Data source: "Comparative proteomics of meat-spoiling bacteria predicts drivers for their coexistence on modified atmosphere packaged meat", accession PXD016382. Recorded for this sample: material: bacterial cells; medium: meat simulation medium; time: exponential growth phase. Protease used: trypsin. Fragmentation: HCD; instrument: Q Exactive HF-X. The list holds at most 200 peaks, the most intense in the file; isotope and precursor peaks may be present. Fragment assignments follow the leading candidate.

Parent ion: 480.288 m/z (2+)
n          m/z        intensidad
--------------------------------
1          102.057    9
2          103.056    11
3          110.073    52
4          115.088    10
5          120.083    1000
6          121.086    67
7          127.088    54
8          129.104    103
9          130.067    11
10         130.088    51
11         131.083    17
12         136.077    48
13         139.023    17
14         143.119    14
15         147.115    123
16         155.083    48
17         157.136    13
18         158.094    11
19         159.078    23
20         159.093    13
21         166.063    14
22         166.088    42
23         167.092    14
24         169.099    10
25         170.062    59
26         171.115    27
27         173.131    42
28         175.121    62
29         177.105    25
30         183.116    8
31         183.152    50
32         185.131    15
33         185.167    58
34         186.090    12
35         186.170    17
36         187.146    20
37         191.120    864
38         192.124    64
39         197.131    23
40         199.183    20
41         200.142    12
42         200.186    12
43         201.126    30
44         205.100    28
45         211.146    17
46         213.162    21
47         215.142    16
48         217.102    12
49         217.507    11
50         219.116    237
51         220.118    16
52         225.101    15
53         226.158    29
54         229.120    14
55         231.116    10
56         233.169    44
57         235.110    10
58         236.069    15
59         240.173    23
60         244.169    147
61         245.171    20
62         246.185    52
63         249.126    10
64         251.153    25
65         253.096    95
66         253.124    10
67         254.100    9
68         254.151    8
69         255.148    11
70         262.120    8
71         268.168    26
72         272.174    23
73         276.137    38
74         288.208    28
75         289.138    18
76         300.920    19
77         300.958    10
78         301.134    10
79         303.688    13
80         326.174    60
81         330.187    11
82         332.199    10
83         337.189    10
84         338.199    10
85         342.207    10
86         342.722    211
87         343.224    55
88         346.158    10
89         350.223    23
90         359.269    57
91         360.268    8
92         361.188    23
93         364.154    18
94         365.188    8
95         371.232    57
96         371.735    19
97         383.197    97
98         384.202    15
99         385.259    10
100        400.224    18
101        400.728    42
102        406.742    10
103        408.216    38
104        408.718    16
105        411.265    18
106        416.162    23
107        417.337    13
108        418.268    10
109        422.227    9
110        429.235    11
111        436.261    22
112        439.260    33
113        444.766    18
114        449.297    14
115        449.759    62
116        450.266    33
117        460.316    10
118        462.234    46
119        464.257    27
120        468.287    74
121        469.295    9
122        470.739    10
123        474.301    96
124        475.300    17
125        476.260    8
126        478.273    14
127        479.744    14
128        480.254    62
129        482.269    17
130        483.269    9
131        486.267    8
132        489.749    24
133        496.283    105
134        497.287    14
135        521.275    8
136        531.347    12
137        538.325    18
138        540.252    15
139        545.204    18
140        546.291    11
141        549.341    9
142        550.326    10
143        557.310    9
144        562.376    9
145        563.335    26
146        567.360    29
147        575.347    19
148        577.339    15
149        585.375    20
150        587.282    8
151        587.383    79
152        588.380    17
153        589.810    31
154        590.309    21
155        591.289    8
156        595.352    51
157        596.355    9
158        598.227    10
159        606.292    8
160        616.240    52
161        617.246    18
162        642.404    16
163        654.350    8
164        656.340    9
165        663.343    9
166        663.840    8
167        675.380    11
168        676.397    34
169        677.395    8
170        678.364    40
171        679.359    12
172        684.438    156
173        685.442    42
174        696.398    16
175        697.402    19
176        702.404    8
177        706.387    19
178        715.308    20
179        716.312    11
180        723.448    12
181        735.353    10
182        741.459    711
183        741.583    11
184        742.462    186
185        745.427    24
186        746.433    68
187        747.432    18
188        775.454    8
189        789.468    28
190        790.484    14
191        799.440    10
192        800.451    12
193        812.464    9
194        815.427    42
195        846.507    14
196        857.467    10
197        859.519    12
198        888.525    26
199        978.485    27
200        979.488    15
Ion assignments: y1+ +K 147.115, y2+ +V 246.185, y3+ +I 359.269, y4+ +D 474.301, y5+ +I 587.383, y6+ +P 684.438, y6++ 342.722, y7+ +G 741.459, y7++ 371.232, y8+ +F 888.525, y8++ 444.766, b2+ +AF 219.116, b3+ +G 276.137, y1-H2O+ 129.104, y1-NH3+ 130.088, y7-H2O+ 723.448, a2+ 191.120, internal-GP-CO 127.088, internal-GP 155.083, internal-FG-CO 177.105, internal-PI-CO 183.152, internal-IV-CO 185.167, internal-ID-CO 201.126, internal-FG 205.100, internal-PI 211.146, internal-IV 213.162, internal-ID 229.120, internal-GPI 268.168, internal-PID 326.174, internal-IDI 342.207, internal-GPID 383.197, internal-PIDI 439.260, imm. F 120.083, imm. F iso1 121.086, internal-IV-CO iso1 186.170, a2+ iso1 192.124, b2+ iso1 220.118, y6++ iso1 343.224, y7++ iso1 371.735, internal-GPID iso1 384.202, y4+ iso1 475.300, y6+ iso1 685.442, y7+ iso1 742.462
Candidate peptides: {"AFGPIDIVK": 0.99}
Formula: C46H74N10O12
Monoisotopic mass: 958.5488 Da
Explained intensity: 60%
Bonds covered: 8 of 8
Specificity: one end was not made by the enzyme
Stretches of unproven order: none